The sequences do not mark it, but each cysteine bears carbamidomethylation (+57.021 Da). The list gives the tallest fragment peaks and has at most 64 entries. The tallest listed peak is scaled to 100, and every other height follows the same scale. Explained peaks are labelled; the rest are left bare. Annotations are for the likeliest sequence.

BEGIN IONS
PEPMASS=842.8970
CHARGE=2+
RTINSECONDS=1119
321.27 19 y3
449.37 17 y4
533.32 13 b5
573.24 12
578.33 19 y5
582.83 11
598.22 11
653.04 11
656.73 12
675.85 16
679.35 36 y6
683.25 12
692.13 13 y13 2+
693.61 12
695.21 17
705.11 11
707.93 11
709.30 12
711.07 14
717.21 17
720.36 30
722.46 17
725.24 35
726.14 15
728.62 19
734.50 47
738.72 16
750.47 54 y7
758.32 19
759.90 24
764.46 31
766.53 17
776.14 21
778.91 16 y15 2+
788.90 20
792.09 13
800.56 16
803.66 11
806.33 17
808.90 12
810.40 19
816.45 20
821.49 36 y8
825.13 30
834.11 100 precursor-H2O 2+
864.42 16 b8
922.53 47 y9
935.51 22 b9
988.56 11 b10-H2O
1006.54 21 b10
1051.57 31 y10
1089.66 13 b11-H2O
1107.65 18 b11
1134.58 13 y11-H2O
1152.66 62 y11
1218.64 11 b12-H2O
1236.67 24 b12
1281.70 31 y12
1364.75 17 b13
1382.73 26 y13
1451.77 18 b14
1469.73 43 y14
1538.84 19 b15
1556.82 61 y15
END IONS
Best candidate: KSSTETETAATEQSSK, 99%
Mods: none
Monoisotopic mass: 1683.7799 Da
Error: -0.3 ppm
Matched intensity: 57%
Measured neutral mass: 1683.779 Da
Order taken from the database: none

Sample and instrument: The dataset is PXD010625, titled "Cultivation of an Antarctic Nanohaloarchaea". Experimental condition: run type: fraction series; organism: Candidatus Nanohaloarchaeum antarcticus with Halorubrum lacusprofundi (enrichment co-culture); material: cells (whole cell protein extract); extract: SDS-PAGE gel slice, in-gel trypsin digest; fraction: gel slice 175-315 kDa. Digestion was done with trypsin. MS/MS acquired on Orbitrap Fusion Lumos. Expect fragment mass errors of up to 0.5 m/z.